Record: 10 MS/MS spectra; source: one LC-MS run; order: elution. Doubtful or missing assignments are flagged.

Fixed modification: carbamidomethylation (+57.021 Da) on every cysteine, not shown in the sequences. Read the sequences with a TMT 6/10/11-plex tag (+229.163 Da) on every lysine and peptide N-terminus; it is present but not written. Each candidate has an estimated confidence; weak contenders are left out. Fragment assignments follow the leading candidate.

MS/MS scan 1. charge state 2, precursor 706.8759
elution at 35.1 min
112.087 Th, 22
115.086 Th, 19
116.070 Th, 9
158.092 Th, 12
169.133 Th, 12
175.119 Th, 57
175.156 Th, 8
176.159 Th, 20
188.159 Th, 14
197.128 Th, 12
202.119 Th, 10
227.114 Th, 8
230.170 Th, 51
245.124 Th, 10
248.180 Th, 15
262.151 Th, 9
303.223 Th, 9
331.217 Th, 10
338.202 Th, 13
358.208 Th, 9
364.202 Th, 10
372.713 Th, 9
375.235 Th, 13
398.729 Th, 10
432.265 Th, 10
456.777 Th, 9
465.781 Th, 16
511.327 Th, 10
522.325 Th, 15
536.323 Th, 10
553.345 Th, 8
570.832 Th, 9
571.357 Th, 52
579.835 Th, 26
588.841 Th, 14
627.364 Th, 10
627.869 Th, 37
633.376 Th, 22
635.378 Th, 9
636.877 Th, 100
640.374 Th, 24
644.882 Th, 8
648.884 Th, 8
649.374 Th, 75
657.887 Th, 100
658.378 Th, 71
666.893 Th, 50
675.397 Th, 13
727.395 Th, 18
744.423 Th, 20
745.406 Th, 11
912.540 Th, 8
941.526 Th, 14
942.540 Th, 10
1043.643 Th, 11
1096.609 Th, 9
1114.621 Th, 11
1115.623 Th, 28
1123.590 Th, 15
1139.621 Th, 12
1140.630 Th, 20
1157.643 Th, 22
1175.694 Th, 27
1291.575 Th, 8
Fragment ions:
175.119 → y1
262.151 → y2
375.235 → y3
571.357 → y5
331.217 → b1
432.265 → b2
675.397 → b4
158.092 → y1-NH3
245.124 → y2-NH3
358.208 → y3-NH3
553.345 → y5-H2O
640.374 → y6-H3PO4
658.378 → b4-NH3
744.423 → b5-H3PO4
372.713 → b5-H3PO4++
570.832 → b9-H3PO4++
303.223 → a1
657.887 → p-H3PO4++
112.087 → R-NH3 immonium
230.170 → cleaved tag
Leading candidate: TTSRS[Phospho]PVLSR - high
PTMs: phosphorylation on S5
Calculated monoisotopic mass: 1411.7387 Da
Bonds covered: 7 of 9

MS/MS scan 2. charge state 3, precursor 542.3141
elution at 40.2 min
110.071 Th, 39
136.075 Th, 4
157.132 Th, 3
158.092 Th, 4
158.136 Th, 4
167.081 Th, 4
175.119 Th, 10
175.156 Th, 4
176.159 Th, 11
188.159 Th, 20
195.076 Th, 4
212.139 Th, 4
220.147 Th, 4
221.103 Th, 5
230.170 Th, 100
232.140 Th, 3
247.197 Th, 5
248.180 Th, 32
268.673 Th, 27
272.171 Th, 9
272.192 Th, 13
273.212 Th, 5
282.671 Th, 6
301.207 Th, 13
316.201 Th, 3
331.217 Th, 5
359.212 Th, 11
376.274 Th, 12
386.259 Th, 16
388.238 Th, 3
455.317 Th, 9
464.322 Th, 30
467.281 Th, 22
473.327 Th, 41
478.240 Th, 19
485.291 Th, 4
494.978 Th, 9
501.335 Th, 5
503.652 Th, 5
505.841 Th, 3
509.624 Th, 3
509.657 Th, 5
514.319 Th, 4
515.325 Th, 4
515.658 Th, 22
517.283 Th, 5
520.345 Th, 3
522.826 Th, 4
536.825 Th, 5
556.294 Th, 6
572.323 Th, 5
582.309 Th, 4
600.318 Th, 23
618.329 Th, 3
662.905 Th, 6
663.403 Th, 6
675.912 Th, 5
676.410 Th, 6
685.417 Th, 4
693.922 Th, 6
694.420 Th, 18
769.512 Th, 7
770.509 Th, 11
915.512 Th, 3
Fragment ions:
376.274 → y1
473.327 → y2
464.322 → y4++
359.212 → b1
517.283 → b3
455.317 → y2-H2O
505.841 → y5-H3PO4++
600.318 → b4-H3PO4
331.217 → a1
388.238 → a2
509.657 → p-H3PO4+++
230.170 → cleaved tag
Leading candidate: EGTT[Phospho]PKPK - high
PTMs: phosphorylation on T4
Calculated monoisotopic mass: 1623.9206 Da
Bonds covered: 5 of 7

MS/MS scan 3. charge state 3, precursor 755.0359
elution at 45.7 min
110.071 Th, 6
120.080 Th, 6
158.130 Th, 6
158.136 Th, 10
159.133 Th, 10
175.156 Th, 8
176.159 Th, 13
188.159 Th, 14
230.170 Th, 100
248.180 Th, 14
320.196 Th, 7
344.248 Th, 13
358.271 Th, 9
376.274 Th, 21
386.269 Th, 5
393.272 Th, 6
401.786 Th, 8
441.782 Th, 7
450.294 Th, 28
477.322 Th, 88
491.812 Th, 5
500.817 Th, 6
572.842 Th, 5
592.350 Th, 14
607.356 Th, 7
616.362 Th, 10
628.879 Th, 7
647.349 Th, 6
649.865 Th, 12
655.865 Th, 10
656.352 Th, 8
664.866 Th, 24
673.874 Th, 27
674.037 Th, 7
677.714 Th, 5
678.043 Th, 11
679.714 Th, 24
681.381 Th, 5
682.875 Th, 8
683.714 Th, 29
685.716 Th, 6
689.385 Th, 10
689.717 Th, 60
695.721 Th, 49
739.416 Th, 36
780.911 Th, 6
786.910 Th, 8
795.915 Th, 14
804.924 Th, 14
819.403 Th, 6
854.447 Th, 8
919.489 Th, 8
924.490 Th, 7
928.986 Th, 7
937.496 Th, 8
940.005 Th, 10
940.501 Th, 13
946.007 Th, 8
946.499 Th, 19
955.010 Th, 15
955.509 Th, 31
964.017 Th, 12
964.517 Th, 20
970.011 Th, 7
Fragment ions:
376.274 → y1
477.322 → y2
592.350 → y3
739.416 → y4
854.447 → y5
386.269 → b1
450.294 → b4-H3PO4++
500.817 → b5-H3PO4++
572.842 → b7-H3PO4++
120.080 → F immonium
230.170 → cleaved tag
Leading candidate: RKSS[Phospho]TSGS[Phospho]DFDTK - low; or RKS[Phospho]STSGS[Phospho]DFDTK - very low; or RKSS[Phospho]TS[Phospho]GSDFDTK - very low
The fragments leave the site open.

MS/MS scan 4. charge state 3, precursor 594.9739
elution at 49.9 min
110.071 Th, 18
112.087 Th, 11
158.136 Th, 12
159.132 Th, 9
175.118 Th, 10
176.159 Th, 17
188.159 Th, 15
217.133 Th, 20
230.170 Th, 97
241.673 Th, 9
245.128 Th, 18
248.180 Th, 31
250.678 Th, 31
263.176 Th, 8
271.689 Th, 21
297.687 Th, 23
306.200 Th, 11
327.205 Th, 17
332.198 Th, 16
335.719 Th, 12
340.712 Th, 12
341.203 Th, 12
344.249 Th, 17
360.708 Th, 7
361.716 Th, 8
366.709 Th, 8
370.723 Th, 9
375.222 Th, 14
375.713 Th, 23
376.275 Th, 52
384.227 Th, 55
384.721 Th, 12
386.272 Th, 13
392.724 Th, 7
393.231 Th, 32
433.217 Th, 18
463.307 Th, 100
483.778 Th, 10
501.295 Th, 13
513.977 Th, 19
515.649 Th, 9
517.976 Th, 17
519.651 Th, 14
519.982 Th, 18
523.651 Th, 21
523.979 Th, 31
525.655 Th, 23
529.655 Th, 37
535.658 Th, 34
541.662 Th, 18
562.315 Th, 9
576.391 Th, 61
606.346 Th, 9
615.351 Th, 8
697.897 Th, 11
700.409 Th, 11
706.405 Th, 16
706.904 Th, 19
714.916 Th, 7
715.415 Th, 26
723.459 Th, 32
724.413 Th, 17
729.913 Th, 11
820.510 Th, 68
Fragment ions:
376.275 → y1
463.307 → y2
576.391 → y3
723.459 → y4
820.510 → y5
386.272 → b1
271.689 → b2++
263.176 → b2-NH3++
306.200 → b3-H3PO4++
433.217 → b5-H3PO4++
562.315 → p-H3PO4+++
112.087 → R-NH3 immonium
230.170 → cleaved tag
Leading candidate: RRS[Phospho]SS[Phospho]PFLSK - fairly high; or RRS[Phospho]S[Phospho]SPFLSK - very low; or RRSS[Phospho]S[Phospho]PFLSK - very low
The fragments leave the site open.
PTMs: phosphorylation on S3 and phosphorylation on S5
Calculated monoisotopic mass: 1781.8996 Da
Bonds covered: 7 of 9

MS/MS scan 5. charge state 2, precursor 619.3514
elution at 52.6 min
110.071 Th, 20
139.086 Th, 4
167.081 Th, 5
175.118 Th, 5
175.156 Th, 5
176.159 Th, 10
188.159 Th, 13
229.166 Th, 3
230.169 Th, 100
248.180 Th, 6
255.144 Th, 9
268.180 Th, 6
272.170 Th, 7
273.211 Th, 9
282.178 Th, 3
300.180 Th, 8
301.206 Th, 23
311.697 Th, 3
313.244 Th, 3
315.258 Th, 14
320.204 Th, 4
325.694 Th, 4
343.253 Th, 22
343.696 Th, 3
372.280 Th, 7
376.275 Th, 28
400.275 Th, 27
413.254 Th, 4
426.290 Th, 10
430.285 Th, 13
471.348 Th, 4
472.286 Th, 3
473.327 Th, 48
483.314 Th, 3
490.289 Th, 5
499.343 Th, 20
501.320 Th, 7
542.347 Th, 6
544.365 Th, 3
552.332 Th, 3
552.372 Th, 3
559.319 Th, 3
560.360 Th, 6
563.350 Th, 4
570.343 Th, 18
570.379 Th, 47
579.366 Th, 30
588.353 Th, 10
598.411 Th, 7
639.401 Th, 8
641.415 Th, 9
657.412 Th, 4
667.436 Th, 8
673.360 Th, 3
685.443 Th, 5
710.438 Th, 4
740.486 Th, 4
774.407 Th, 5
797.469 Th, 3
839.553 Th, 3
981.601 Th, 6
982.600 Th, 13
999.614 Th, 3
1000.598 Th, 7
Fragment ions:
376.275 → y1
473.327 → y2
570.379 → y3
343.253 → b1
430.285 → b2
501.320 → b3
552.372 → y3-H2O
639.401 → y4-H3PO4
320.204 → y4-H3PO4++
710.438 → y5-H3PO4
797.469 → y6-H3PO4
483.314 → b3-H2O
570.343 → b4-H3PO4
315.258 → a1
230.169 → cleaved tag
Leading candidate: LSAS[Phospho]PPK - high
PTMs: phosphorylation on S4
Calculated monoisotopic mass: 1236.6885 Da
Bonds covered: 6 of 6

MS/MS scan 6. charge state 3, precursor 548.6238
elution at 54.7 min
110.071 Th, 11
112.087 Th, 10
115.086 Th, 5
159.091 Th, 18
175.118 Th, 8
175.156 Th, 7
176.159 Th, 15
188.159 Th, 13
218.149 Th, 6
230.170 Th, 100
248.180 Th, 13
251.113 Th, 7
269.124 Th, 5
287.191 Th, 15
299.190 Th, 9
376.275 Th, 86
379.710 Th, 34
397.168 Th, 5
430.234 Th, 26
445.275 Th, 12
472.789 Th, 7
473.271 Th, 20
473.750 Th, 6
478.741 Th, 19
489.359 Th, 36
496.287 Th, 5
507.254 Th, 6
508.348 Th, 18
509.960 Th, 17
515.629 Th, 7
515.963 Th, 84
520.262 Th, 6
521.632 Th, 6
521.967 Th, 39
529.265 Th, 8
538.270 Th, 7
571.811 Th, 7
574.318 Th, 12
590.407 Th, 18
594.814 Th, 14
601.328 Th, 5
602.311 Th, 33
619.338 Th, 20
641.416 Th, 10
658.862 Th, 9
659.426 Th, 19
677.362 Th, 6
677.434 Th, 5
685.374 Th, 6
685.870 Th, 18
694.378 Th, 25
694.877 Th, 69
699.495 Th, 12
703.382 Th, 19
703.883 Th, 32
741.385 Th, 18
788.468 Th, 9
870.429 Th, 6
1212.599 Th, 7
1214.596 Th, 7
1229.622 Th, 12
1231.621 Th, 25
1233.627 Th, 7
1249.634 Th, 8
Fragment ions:
376.275 → y1
489.359 → y2
590.407 → y3
287.191 → b1
473.271 → b2
602.311 → b3
379.710 → b4++
659.426 → y4-H3PO4
788.468 → y5-H3PO4
472.789 → y6-H3PO4++
741.385 → b4-NH3
870.429 → b5-NH3
478.741 → b6-H3PO4++
529.265 → b7-H3PO4++
445.275 → a2
574.318 → a3
515.963 → p-H3PO4+++
112.087 → R-NH3 immonium
159.091 → W immonium
230.170 → cleaved tag
Leading candidate: GWERES[Phospho]TIK - high
PTMs: phosphorylation on S6
Calculated monoisotopic mass: 1642.8486 Da
Bonds covered: 7 of 8

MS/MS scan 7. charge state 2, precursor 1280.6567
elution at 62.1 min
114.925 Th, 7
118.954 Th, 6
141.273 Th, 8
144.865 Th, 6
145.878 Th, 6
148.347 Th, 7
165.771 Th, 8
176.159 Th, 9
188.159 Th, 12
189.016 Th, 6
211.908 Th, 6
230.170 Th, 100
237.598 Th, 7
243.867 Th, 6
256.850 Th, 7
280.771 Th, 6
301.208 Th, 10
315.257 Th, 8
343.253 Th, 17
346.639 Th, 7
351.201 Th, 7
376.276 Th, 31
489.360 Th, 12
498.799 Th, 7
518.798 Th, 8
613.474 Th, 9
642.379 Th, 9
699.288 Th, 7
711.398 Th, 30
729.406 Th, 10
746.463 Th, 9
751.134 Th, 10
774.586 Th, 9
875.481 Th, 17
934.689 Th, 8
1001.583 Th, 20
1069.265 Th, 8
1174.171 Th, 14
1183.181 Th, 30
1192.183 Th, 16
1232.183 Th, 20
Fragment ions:
376.276 → y1
489.360 → y2
746.463 → y4
1001.583 → y7
343.253 → b1
642.379 → b6
711.398 → b7-H3PO4
315.257 → a1
230.170 → cleaved tag
Leading candidate: LGAGGGS[Phospho]PEKS[Phospho]PSAQELK - fairly high; or LGAGGGSPEKS[Phospho]PS[Phospho]AQELK - very low
The fragments leave the site open.
PTMs: phosphorylation on S7 and phosphorylation on S11
Calculated monoisotopic mass: 2559.2955 Da
Bonds covered: 6 of 17

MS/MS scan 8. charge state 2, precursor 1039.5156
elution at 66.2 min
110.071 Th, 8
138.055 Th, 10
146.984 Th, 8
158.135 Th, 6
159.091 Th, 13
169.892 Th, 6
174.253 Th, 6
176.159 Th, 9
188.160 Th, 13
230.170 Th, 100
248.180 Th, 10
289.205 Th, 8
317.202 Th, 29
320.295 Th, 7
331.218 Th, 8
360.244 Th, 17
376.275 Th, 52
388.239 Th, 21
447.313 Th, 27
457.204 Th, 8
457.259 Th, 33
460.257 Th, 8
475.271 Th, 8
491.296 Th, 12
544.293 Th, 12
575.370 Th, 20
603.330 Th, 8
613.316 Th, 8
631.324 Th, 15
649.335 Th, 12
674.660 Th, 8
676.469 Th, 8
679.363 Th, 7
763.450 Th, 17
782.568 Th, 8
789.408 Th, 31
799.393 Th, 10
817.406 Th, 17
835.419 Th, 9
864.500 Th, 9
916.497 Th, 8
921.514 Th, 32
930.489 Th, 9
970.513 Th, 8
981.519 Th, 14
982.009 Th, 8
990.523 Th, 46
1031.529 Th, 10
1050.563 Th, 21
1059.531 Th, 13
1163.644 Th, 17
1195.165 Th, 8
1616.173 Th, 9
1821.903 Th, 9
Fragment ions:
376.275 → y1
447.313 → y2
575.370 → y3
763.450 → y5
864.500 → y6
921.514 → y7
1050.563 → y8
1163.644 → y9
317.202 → b1
388.239 → b2
475.271 → b3
457.259 → b3-H2O
544.293 → b4-H3PO4
631.324 → b5-H3PO4
817.406 → b6-H3PO4
930.489 → b7-H3PO4
1059.531 → b8-H3PO4
289.205 → a1
360.244 → a2
990.523 → p-H3PO4++
159.091 → W immonium
230.170 → cleaved tag
Leading candidate: SASS[Phospho]SWLEGTSTQAK - low; or SASSS[Phospho]WLEGTSTQAK - very low; or SAS[Phospho]SSWLEGTSTQAK - very low
The fragments leave the site open.

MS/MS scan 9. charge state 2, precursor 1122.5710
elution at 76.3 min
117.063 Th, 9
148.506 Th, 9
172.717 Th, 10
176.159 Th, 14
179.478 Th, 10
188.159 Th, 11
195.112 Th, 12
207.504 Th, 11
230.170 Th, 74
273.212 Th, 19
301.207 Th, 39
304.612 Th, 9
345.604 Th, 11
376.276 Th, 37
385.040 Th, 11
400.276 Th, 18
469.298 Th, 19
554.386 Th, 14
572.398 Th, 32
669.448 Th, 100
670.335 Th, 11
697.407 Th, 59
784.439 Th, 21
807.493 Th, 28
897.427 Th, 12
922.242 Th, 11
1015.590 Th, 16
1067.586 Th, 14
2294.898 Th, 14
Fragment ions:
376.276 → y1
572.398 → y3
669.448 → y4
301.207 → b1
400.276 → b2
554.386 → y3-H2O
469.298 → b3-H3PO4
697.407 → b5-H3PO4
784.439 → b6-H3PO4
1067.586 → b9-H3PO4
273.212 → a1
195.112 → int(PP)
230.170 → cleaved tag
Leading candidate: AVS[Phospho]LDSPVSVGSS[Phospho]PPVK - fairly high; or AVS[Phospho]LDSPVSVGS[Phospho]SPPVK - very low
The fragments leave the site open.
PTMs: phosphorylation on S3 and phosphorylation on S13
Calculated monoisotopic mass: 2243.1257 Da
Bonds covered: 5 of 16

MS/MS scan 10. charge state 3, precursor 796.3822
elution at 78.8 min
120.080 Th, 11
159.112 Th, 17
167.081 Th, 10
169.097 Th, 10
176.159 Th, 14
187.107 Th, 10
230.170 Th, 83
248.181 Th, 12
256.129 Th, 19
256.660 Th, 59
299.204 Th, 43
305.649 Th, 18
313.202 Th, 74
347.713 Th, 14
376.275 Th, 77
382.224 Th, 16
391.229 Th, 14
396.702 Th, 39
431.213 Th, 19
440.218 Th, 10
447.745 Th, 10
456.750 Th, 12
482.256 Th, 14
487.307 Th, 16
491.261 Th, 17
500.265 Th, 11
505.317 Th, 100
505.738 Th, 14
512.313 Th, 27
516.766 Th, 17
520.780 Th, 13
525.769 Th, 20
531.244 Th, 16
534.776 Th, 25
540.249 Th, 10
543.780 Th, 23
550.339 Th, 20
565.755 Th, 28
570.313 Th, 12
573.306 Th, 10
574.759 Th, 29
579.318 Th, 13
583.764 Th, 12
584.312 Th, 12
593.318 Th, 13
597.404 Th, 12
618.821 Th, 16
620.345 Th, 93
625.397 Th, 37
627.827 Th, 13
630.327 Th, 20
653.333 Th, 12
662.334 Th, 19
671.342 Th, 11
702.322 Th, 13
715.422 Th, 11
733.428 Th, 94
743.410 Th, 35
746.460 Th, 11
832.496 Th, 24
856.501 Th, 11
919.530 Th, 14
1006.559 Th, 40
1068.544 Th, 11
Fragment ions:
376.275 → y1
505.317 → y2
620.345 → y3
733.428 → y4
832.496 → y5
919.530 → y6
1006.559 → y7
305.649 → b3++
487.307 → y2-H2O
715.422 → y4-H2O
512.313 → b3-H3PO4
256.660 → b3-H3PO4++
625.397 → b4-H3PO4
313.202 → b4-H3PO4++
396.702 → b5-H3PO4++
440.218 → b6-H3PO4++
505.738 → b7-H3PO4++
159.112 → int(SV-CO)
169.097 → int(SV-H2O)
187.107 → int(SV)
230.170 → cleaved tag
Leading candidate: RGS[Phospho]IS[Phospho]SMSSVSSVLDEK - fairly high; or RGS[Phospho]ISS[Phospho]MSSVSSVLDEK - very low
The fragments leave the site open.
PTMs: phosphorylation on S3 and phosphorylation on S5
Calculated monoisotopic mass: 2386.1258 Da
Bonds covered: 8 of 16

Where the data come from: Sample from Homo sapiens. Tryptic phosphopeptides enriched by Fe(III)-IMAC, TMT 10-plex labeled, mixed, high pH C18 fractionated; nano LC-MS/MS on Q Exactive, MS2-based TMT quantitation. Conditions of this sample: material: biliary tract cancer cells; strain: KKU-100; time: 30 min; extract: Fe(III)-IMAC phosphopeptide enrichment. Digestion of the proteins employed trypsin. Instrument of acquisition: Q Exactive.